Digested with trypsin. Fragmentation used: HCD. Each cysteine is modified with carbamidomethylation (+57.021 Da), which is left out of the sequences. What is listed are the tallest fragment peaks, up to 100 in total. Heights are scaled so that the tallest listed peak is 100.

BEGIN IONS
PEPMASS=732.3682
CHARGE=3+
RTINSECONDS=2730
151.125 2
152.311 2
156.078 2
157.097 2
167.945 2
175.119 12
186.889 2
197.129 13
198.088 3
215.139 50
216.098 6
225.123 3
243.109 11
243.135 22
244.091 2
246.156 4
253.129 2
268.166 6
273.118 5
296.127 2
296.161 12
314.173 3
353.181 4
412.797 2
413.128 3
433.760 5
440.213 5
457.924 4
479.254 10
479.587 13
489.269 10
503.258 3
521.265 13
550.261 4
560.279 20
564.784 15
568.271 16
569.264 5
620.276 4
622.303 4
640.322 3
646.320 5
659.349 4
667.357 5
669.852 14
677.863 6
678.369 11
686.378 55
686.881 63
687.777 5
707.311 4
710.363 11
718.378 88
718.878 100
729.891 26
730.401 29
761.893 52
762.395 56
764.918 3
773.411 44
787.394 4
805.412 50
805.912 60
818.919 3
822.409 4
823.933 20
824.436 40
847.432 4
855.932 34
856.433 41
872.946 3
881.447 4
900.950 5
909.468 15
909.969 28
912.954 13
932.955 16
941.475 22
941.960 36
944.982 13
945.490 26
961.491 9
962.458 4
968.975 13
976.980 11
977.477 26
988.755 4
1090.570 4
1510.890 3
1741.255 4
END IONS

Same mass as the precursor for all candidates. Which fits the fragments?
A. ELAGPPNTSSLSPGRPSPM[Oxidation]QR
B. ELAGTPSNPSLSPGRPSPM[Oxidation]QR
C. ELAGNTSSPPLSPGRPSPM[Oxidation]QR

Option: C; peptide: ELAGNTSSPPLSPGRPSPM[Oxidation]QR. Counting the matched b and y ions gives 8 for A, 8 for B and 13 for C.

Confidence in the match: 0.99
Ions assigned: y1 (175.119), a2 (215.139), b2-18 (225.123), int. AGN (243.109), b2 (243.135), int. GNT (273.118), b3-18 (296.161), b3 (314.173), b4-18 (353.181), y9-64^2+ (489.269), y9^2+ (521.265), y10^2+ (564.784), b6-18 (568.271), y6-64 (667.357), y12^2+ (669.852), y13-64^2+ (686.378), y13-64^2+ M+1 (686.881), y13^2+ (718.378), y13^2+ M+1 (718.878), y14-64^2+ (729.891), y14^2+ (761.893), y14^2+ M+1 (762.395), y15-64^2+ (773.411), y15^2+ (805.412), y15^2+ M+1 (805.912), y16-64^2+ (823.933), y16-64^2+ M+1 (824.436), y16^2+ (855.932), y16^2+ M+1 (856.433), y18-64^2+ (909.468), y18-64^2+ M+1 (909.969), y17^2+ (912.954), y18-17^2+ (932.955), y18^2+ (941.475), y19-64^2+ (944.982), y19-64^2+ M+1 (945.490), y19^2+ (976.980)